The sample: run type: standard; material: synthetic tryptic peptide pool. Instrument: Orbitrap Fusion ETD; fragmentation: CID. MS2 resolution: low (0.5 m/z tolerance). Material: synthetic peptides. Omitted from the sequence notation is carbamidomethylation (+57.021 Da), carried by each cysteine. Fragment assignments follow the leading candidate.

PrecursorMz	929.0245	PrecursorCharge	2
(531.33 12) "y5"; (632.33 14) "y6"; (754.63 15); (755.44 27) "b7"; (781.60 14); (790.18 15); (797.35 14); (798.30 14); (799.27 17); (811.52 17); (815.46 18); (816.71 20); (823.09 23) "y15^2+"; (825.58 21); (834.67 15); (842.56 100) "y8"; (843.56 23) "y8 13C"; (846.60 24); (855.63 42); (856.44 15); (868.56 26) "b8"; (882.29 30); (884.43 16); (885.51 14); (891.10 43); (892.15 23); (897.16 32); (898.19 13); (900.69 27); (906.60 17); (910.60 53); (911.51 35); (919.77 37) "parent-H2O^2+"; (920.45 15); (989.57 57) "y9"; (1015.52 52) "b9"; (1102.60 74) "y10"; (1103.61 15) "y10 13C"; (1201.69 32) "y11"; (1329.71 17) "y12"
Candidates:
1) LVEGEQVLM(+15.99)PITSIALK, 0.99
Modifications: oxidation on M9
Calculated monoisotopic mass: 1856.0329 Da
Precursor mass error: +0.8 ppm
Matched intensity: 47%
Backbone bonds with an ion: 8 of 16
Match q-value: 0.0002
Precursor neutral mass: 1856.034 Da
Termini: one end was not made by the enzyme
Order taken from the database: L1-V2, E3-E5, P10-I11, S13-K17